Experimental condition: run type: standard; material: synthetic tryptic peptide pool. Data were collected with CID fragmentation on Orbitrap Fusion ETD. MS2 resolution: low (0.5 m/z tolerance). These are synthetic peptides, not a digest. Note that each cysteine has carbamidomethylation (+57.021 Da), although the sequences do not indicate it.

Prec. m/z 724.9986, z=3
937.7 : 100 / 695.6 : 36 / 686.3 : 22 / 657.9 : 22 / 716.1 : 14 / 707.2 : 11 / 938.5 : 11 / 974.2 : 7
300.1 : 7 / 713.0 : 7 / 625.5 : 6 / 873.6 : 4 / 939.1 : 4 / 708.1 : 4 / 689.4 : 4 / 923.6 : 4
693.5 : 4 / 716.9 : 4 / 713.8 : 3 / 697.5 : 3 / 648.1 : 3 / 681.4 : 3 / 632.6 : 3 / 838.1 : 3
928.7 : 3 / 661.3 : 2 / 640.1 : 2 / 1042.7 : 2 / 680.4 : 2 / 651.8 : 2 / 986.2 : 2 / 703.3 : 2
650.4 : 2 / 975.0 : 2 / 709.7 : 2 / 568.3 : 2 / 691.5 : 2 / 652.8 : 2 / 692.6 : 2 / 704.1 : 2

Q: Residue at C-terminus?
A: The residue is alanine (A).

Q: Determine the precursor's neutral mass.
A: 2171.974 Da, where the mass equals 3 times (m/z − 1.00728).

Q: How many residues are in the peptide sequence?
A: It contains 19 residues.

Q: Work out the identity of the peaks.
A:
| m/z | ion |
|---|---|
| 300.1 | y3 +PIA |
| 707.2 | b5 |
| 838.1 | b14^2 |
| 937.7 | b16^2 +AQ |
| 986.2 | b17^2 +P |
| 657.9 | b17^3 |
| 1042.7 | b18^2 +I |
| 695.6 | b18^3 |
| 716.1 | b12-18^2 |
| 708.1 | b5 iso1 |

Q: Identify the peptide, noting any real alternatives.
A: YSRHYSPEDEPSPEAQPIA
Confidence in the match: 99%

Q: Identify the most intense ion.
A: The signal at m/z 937.7 corresponds to b16^2, namely the first 16 residues (YSRHYSPEDEPSPEAQ), charge 2+.